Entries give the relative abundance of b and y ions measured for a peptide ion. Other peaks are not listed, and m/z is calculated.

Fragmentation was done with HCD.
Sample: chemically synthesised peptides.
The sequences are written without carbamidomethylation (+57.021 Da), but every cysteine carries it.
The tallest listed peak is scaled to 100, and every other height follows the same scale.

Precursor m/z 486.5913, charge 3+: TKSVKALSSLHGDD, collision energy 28
134.04 20 y1
230.15 17 b2
249.07 4 y2
306.09 4 y3
308.19 5 b6(2+)
317.18 2 b3
364.74 10 b7(2+)
365.65 2 y7(2+)
416.25 3 b4
443.15 9 y4
521.76 15 y10(2+)
544.35 4 b5
571.30 3 y11(2+)
576.84 7 b11(2+)
605.35 4 b12(2+)
614.81 100 y12(2+)
643.27 6 y6
662.86 8 b13(2+)
678.86 10 y13(2+)
730.30 30 y7
843.38 8 y8
914.42 11 y9
1042.52 2 y10

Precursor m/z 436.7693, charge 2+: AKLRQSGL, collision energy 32
132.10 9 y1
189.12 6 y2
200.14 10 b2
276.16 2 y3
313.22 2 b3
342.71 3 b6(2+)
371.22 5 b7(2+)
401.25 19 y7(2+)
404.21 2 y4
469.32 4 b4
560.32 28 y5
597.38 4 b5
673.40 100 y6
684.42 4 b6
741.44 9 b7
801.49 6 y7

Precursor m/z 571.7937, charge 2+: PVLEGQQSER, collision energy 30
175.12 5 y1
197.13 47 b2
310.21 12 b3
391.19 4 y3
439.26 8 b4
473.73 3 y8(2+)
519.25 5 y4
523.27 2 y9(2+)
624.34 2 b6
647.31 5 y5
704.33 41 y6
833.37 46 y7
946.46 100 y8
1045.53 19 y9

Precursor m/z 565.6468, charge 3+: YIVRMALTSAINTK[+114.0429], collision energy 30
131.08 7 y1(2+)
261.16 75 y1
266.67 8 b4(2+)
277.15 25 b2
295.17 3 y4(2+)
332.19 6 b5(2+)
362.20 100 y2
367.70 22 b6(2+)
374.20 5 y6(2+)
424.25 12 b7(2+)
474.77 16 b8(2+)
476.25 53 y3
532.32 12 b4
589.33 57 y4
660.37 25 y5
663.36 15 b5
709.89 20 y12(2+)
734.40 86 b6
747.40 30 y6
847.49 82 b7
948.53 19 b8
1035.57 10 b9
1106.60 36 b10

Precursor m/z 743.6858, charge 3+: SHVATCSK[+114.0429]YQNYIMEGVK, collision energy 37
147.11 18 y1
225.10 100 b2
246.18 3 y2
303.20 19 y3
324.17 45 b3
395.20 18 b4
432.25 13 y4
496.25 7 b5
563.29 27 y5
656.28 7 b6
676.37 12 y6
743.31 6 b7
839.43 10 y7
953.48 13 y8
1081.53 5 y9
1244.60 6 y10

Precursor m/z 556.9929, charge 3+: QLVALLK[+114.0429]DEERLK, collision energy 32
147.11 7 y1
242.15 7 b2
260.20 3 y2
337.70 2 y5(2+)
341.22 3 b3
416.30 8 y3
516.28 28 y7(2+)
545.34 13 y4
572.82 49 y8(2+)
629.36 49 y9(2+)
664.88 100 y10(2+)
674.38 17 y5
714.41 62 y11(2+)
761.93 2 b12(2+)
770.96 7 y12(2+)
789.41 46 y6
1031.55 22 y7
1144.63 10 y8
1257.72 2 y9

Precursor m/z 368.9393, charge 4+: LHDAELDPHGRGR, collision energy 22
223.14 3 y4(2+)
227.13 59 y6(3+)
251.15 9 b2
265.47 2 y7(3+)
283.63 2 b5(2+)
291.66 13 y5(2+)
303.17 2 y8(3+)
340.19 100 y6(2+)
366.18 5 b3
397.70 23 y7(2+)
437.21 7 b4
453.89 3 y12(3+)
454.25 15 y8(2+)
518.77 5 y9(2+)
566.26 29 b5
679.34 6 b6
680.33 2 y12(2+)
794.37 9 b7

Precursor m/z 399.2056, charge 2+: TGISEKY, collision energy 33
159.08 50 b2
182.08 18 y1
272.16 4 b3
310.18 100 y2
320.17 2 y5(2+)
359.19 5 b4
439.22 15 y3
526.25 81 y4
639.33 14 y5
696.36 26 y6

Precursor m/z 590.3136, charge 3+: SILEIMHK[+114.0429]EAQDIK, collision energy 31
147.11 9 y1
201.12 24 b2
260.20 20 y2
314.21 4 b3
375.22 3 y3
443.25 1 b4
503.28 2 y4
541.78 11 y8(2+)
574.32 4 y5
607.30 13 y9(2+)
663.85 18 y10(2+)
697.86 3 b11(2+)
703.36 4 y6
728.37 32 y11(2+)
755.37 1 b12(2+)
784.91 100 y12(2+)
841.45 1 y13(2+)
945.50 6 y7
1082.56 6 y8
1195.61 1 b9
1213.60 2 y9

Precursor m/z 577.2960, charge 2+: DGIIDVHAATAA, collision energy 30
161.09 34 y2
173.06 20 b2
262.14 7 y3
286.14 100 b3
399.22 6 b4
434.73 3 y9(2+)
497.25 3 b10(2+)
514.25 4 b5
541.27 19 y6
613.32 4 b6
640.34 24 y7
750.38 8 b7
755.37 45 y8
821.42 18 b8
868.45 83 y9
892.45 21 b9
993.50 16 b10
1064.54 2 b11

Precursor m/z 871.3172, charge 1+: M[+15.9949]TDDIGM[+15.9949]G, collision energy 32
223.07 12 y2
249.09 28 b2
280.10 22 y3
364.12 13 b3
393.18 7 y4
479.14 100 b4
508.21 2 y5
592.23 10 b5
649.25 7 b6
796.29 1 b7

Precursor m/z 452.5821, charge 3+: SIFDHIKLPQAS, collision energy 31
106.05 74 y1
177.09 52 y2
201.12 80 b2
305.15 5 y3
402.20 64 y4
447.26 74 y8(2+)
477.77 2 b8(2+)
504.78 22 y9(2+)
515.28 13 y5
526.30 36 b9(2+)
578.31 100 y10(2+)
590.33 7 b10(2+)
600.28 15 b5
625.85 4 b11(2+)
634.85 8 y11(2+)
643.38 30 y6
713.36 15 b6
756.46 25 y7
841.46 3 b7
893.52 5 y8
954.54 7 b8

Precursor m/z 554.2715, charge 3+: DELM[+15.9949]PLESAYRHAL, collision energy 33
132.10 24 y1
203.14 6 y2
245.08 84 b2
340.20 14 y3
358.16 30 b3
365.70 1 y6(2+)
409.22 5 y7(2+)
473.74 7 y8(2+)
496.30 9 y4
505.20 5 b4
530.28 10 y9(2+)
578.81 100 y10(2+)
652.33 19 y11(2+)
659.36 10 y5
708.87 3 y12(2+)
730.40 7 y6
817.43 21 y7
946.47 23 y8
1059.56 6 y9
1156.61 13 y10